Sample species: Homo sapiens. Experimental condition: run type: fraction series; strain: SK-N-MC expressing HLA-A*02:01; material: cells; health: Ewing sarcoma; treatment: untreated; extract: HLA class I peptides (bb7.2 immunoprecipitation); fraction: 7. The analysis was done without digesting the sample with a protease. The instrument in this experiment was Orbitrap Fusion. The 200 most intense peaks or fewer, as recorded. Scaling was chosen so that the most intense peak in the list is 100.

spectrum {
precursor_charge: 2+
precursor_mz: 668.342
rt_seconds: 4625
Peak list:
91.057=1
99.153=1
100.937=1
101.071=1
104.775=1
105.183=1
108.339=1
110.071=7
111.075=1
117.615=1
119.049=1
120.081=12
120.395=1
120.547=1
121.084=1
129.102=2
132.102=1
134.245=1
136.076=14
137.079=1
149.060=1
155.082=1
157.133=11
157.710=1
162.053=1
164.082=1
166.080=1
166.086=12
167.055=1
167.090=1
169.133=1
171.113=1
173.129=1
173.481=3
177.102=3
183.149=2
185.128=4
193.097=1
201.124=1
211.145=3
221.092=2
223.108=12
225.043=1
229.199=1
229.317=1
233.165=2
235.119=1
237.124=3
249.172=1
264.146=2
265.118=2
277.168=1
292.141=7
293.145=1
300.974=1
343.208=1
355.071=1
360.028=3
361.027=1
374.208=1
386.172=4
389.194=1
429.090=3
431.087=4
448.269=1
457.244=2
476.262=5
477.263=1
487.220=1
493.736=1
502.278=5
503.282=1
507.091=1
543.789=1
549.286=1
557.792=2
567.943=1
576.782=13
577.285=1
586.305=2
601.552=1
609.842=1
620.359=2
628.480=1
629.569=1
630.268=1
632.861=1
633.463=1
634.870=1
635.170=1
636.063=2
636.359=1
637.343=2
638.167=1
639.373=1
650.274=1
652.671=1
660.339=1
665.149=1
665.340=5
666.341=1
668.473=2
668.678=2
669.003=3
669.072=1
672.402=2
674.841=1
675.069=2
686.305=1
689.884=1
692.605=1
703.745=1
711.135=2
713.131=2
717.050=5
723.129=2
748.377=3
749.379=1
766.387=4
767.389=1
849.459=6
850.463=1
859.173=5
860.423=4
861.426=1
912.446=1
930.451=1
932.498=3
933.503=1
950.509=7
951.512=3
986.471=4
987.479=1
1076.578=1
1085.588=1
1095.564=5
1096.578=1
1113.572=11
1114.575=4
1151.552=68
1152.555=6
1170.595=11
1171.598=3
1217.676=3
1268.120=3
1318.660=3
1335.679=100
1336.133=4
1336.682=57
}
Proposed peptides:
* ALPGHPLYTYGF (99%)
Bond coverage: 6 of 11 | Protein match: Zinc finger protein 703 (ZNF703, Q9H7S9) | Location: 436-447 | Protein's organism: Homo sapiens
Peak annotations:
- 1335.68: parent
- 1151.55: y10
- 1336.68: parent isotope
- 136.08: imm. Y
- 120.08: imm. F
- 223.11: y2
- 166.09: y1
- 1170.60: b11
- 1113.57: b10
- 157.13: a2
- 110.07: imm. H
- 950.51: b9
- 292.14: PGH internal
- 1152.56: y10 isotope
- 849.46: b8
- 1095.56: b10-H2O
- 476.26: b5
- 502.28: PGHPL internal
- 665.34: PGHPLY internal
- 1114.58: b10 isotope
- 185.13: b2
- 860.42: y7
- 386.17: y3
- 237.12: YT-CO internal
- 951.51: b9 isotope
- 211.15: LP internal
- 932.50: b9-H2O
- 1171.60: b11 isotope
- 183.15: LP-CO internal
- 221.09: YG internal
- 265.12: YT internal
- 850.46: b8 isotope
- 487.22: y4
- 374.21: PLY internal
- 389.19: PGHP internal
- 477.26: b5 isotope
- 448.27: a5
- 155.08: PG internal
- 861.43: y7 isotope
- 235.12: HP internal
- 933.50: b9-H2O isotope
- 193.10: YG-CO internal
- 293.15: PGH internal isotope
- 167.09: y1 isotope
- 111.08: imm. H isotope
- 121.08: imm. F isotope
- 137.08: imm. Y isotope
- 503.28: PGHPL internal isotope
- 666.34: PGHPLY internal isotope